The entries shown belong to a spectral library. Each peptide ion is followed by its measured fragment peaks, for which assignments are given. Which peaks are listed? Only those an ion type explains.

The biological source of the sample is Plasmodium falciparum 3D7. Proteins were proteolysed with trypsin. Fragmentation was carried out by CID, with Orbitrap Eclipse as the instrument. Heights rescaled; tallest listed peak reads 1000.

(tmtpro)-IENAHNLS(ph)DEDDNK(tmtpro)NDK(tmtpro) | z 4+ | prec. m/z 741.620
#1 {435.2439, 492} = b5(2+)
#2 {451.3204, 641} = y1
#3 {492.2655, 988} = b6(2+)
#4 {547.3424, 220} = b2
#5 {548.8074, 503} = b7(2+)
#6 {556.8498, 192} = y4(2+)
#7 {583.3190, 359} = b8-H3PO4(2+)
#8 {613.8726, 836} = y5(2+)
#9 {640.8317, 468} = b9-H3PO4(2+)
#10 {661.3849, 321} = b3
#11 {671.3855, 797} = y6(2+)
#12 {680.3916, 262} = y3
#13 {689.8208, 236} = b9(2+)
#14 {728.8992, 270} = y7(2+)
#15 {732.4228, 1000} = b4
#16 {762.8676, 229} = b11-H3PO4(2+)
#17 {784.4156, 276} = y8-H2O(2+)
#18 {784.9153, 332} = y8-NH3(2+)
#19 {793.4213, 672} = y8(2+)
#20 {800.0512, 169} = b15(3+)
#21 {811.8638, 223} = b11(2+)
#22 {820.3816, 335} = b12-H3PO4(2+)
#23 {850.9348, 366} = y9(2+)
#24 {869.3736, 185} = b12(2+)
#25 {869.4819, 283} = b5
#26 {885.4449, 723} = y10-H3PO4(2+)
#27 {941.9872, 651} = y11-H3PO4(2+)
#28 {942.4886, 847} = y11-H3PO4(2+)+i
#29 {999.0090, 634} = y12-H3PO4(2+)
#30 {999.5098, 892} = y12-H3PO4(2+)+i
Conf.: very high

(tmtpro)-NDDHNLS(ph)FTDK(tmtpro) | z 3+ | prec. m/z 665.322
#1 {393.6893, 283} = b4(2+)
#2 {450.7107, 956} = b5(2+)
#3 {451.3207, 1000} = y1
#4 {498.2471, 114} = b6-H2O(2+)
#5 {507.2527, 804} = b6(2+)
#6 {534.2852, 554} = b2
#7 {541.7635, 746} = b7-H3PO4(2+)
#8 {555.8098, 218} = y7-H3PO4(2+)
#9 {566.3480, 619} = y2
#10 {615.2981, 495} = b8-H3PO4(2+)
#11 {624.3394, 191} = y8-H3PO4(2+)
#12 {649.3105, 344} = b3
#13 {667.3958, 342} = y3
#14 {681.8531, 273} = y9-H3PO4(2+)
#15 {705.8058, 262} = b9-H2O(2+)
#16 {723.3362, 282} = b10-H3PO4(2+)
#17 {772.3243, 178} = b10(2+)
#18 {786.3718, 418} = b4
#19 {814.4641, 466} = y4
#20 {883.4858, 579} = y5-H3PO4
#21 {981.4627, 225} = y5
#22 {996.5705, 252} = y6-H3PO4
Conf.: very high

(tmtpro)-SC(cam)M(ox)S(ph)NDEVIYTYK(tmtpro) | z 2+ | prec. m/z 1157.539
#1 {451.3211, 283} = y1
#2 {552.2781, 52} = b2
#3 {614.3847, 244} = y2
#4 {715.4328, 390} = y3
#5 {768.3347, 101} = b4-H3PO4
#6 {860.4871, 73} = y4-H2O
#7 {878.4956, 668} = y4
#8 {991.5803, 331} = y5
#9 {997.4055, 211} = b6-H3PO4
#10 {1090.6494, 121} = y6
#11 {1095.3811, 121} = b6
#12 {1125.5387, 1000} = parent-CH4SO(2+)
#13 {1126.4518, 52} = b7-H3PO4
#14 {1201.6774, 97} = y7-H2O
#15 {1219.6908, 317} = y7
#16 {1224.4240, 51} = b7
#17 {1225.5170, 146} = b8-H3PO4
#18 {1323.4930, 177} = b8
#19 {1334.7192, 49} = y8
#20 {1338.6000, 219} = b9-H3PO4
#21 {1372.5800, 50} = b9-CH4SO
#22 {1436.5760, 288} = b9
#23 {1448.7598, 123} = y9
#24 {1501.6672, 113} = b10-H3PO4
#25 {1517.7836, 48} = y10-H3PO4
#26 {1599.6393, 148} = b10
#27 {1602.7096, 66} = b11-H3PO4
#28 {1682.6752, 85} = b11-H2O
#29 {1765.7711, 69} = b12-H3PO4
#30 {1845.7432, 66} = b12-H2O
#31 {1863.7501, 45} = b12
Conf.: high

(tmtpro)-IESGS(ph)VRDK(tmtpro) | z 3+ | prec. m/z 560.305
#1 {305.2147, 92} = tag ion
#2 {353.2146, 39} = y3-NH3(2+)
#3 {361.7280, 134} = y3(2+)
#4 {390.3038, 37} = a1
#5 {411.2622, 850} = y4(2+)
#6 {418.2992, 176} = b1
#7 {451.3208, 210} = y1
#8 {474.2840, 29} = y6-H3PO4(2+)
#9 {508.2972, 205} = b7-H3PO4(2+)
#10 {517.8002, 1000} = y7-H3PO4(2+)
#11 {547.3422, 554} = b2
#12 {565.8107, 203} = b8-H3PO4(2+)
#13 {566.3486, 230} = y2
#14 {566.7889, 48} = y7(2+)
#15 {582.3215, 163} = y8-H3PO4(2+)
#16 {614.7990, 32} = b8(2+)
#17 {634.3744, 68} = b3
#18 {691.3959, 68} = b4
#19 {760.4161, 365} = b5-H3PO4
#20 {859.4860, 101} = b6-H3PO4
#21 {1163.6345, 34} = y8-H3PO4
Conf.: very high

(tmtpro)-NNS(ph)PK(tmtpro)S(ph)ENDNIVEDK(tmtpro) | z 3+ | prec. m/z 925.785
#1 {419.2584, 103} = b1
#2 {451.3211, 607} = y1
#3 {533.3022, 112} = b2
#4 {566.3471, 338} = y2
#5 {602.3231, 1000} = b3-H3PO4
#6 {615.3317, 215} = b5(2+)
#7 {649.8422, 123} = b6-H3PO4(2+)
#8 {650.3433, 135} = b6-H3PO4(2+)+i
#9 {695.3911, 355} = y3
#10 {700.2998, 106} = b3
#11 {714.3647, 158} = b7-H3PO4(2+)
#12 {794.4590, 429} = y4
#13 {828.8997, 265} = b9-H3PO4(2+)
#14 {829.4005, 440} = b9-H3PO4(2+)+i
#15 {877.8912, 188} = b9(2+)
#16 {942.4629, 178} = b11-H3PO4(2+)
#17 {942.9631, 283} = b11-H3PO4(2+)+i
#18 {989.5418, 457} = y12-H3PO4(2+)
#19 {991.4456, 94} = b11(2+)
#20 {1021.5865, 484} = y6
#21 {1038.5294, 169} = y12(2+)
#22 {1448.7177, 126} = y10-H3PO4
#23 {1449.7238, 143} = y10-H3PO4+i
Conf.: very high